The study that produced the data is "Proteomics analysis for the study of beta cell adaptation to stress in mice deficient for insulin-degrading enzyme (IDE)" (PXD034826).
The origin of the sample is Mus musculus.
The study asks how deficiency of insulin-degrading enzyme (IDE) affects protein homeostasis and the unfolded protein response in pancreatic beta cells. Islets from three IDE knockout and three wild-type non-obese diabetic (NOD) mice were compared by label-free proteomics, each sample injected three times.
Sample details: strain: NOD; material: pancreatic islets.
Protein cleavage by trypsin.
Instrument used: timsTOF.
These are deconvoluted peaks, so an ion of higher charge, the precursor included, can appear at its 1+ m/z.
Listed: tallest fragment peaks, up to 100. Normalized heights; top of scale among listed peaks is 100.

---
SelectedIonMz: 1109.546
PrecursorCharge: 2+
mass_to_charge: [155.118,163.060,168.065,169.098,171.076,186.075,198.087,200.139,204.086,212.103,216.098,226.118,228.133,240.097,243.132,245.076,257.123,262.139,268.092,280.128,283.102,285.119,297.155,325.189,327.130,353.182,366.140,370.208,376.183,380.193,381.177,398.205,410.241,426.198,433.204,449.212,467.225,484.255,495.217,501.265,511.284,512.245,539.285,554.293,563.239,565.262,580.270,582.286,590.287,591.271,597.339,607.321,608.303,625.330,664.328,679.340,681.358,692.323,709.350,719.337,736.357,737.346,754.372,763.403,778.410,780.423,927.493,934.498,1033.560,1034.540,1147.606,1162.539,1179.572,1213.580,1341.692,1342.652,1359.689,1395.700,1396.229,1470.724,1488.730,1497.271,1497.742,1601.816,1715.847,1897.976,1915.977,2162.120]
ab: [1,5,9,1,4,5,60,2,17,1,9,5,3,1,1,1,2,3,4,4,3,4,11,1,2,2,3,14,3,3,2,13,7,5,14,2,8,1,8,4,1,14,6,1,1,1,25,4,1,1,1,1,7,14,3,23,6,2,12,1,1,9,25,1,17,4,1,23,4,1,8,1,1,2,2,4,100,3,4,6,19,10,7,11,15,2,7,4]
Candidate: VQQSFEKASIHSQM(+15.99)PTIDR (90%)
Bonds covered: 6 of 18
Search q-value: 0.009
Fragment matches: 200.139 a2; 228.133 b2; 426.198 b4-NH3; 590.287 b5; 719.337 b6; 1213.580 y10; 1342.652 b12; 1470.724 b13